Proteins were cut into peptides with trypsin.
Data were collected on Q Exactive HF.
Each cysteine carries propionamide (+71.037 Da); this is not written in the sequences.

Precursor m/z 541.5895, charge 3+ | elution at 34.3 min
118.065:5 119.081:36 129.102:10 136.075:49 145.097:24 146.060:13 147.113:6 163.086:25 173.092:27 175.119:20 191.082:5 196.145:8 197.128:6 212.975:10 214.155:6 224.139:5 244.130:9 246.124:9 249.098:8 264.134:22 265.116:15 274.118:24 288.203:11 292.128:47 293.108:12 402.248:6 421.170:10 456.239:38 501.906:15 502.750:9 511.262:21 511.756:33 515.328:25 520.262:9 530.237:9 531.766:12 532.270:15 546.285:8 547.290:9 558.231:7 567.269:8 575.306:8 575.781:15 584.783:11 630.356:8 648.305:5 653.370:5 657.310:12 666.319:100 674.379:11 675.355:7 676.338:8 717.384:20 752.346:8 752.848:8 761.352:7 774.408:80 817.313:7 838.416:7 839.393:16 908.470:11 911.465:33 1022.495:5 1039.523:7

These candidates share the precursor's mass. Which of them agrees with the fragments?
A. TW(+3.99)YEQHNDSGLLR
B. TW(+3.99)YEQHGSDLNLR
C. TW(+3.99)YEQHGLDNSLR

Option B. Matched b and y ion counts: 11 for A, 15 for B and 12 for C.

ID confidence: highly likely
Fragment annotation:
  666.319 y11++
  774.408 y7
  136.075 Y immonium
  292.128 b2
  456.239 y8++
  911.465 y8
  511.756 y9-NH3++
  515.328 y4
  274.118 b2-H2O
  264.134 a2
  511.262 y9-H2O++
  175.119 y1
  717.384 y6
  575.781 y10-H2O++
  657.310 y11-H2O++
  288.203 y2
  584.783 y10++
  421.170 int. YEQ
  520.262 y9++
  630.356 y5
  752.848 y12-NH3++
  752.346 y12-H2O++
  558.231 int. YEQH
  761.352 y12++
  1039.523 y9
  402.248 y3
  1022.495 y9-NH3